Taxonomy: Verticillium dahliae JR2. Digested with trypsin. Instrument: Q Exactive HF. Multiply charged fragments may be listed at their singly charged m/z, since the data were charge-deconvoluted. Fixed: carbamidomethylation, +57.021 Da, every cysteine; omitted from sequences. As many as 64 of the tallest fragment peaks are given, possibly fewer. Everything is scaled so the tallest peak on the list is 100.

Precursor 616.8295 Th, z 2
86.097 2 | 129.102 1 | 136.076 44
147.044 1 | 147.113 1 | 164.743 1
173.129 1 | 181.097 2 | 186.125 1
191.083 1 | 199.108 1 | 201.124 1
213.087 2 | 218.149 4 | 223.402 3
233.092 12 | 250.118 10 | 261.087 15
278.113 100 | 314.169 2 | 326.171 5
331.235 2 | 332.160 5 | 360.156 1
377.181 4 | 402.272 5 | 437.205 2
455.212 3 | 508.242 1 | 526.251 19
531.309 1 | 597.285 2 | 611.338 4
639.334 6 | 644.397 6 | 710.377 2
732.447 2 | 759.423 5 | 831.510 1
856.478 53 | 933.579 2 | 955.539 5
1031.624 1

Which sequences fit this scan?
#1 YNVPDLEAIAK (confidence 99%)

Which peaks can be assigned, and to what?
147.113 y1
218.149 y2
331.235 y3
402.272 y4
531.309 y5
644.397 y6
759.423 y7
856.478 y8
955.539 y9
278.113 b2
377.181 b3
129.102 y1-H2O
201.124 y2-NH3
261.087 b2-NH3
360.156 b3-NH3
250.118 a2
213.087 PD internal
314.169 LEA internal
326.171 PDL internal
455.212 PDLE internal
526.251 PDLEA internal
639.334 PDLEAI internal
86.097 Imm-L/I
136.076 Imm-Y

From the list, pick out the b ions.
b2 and b3.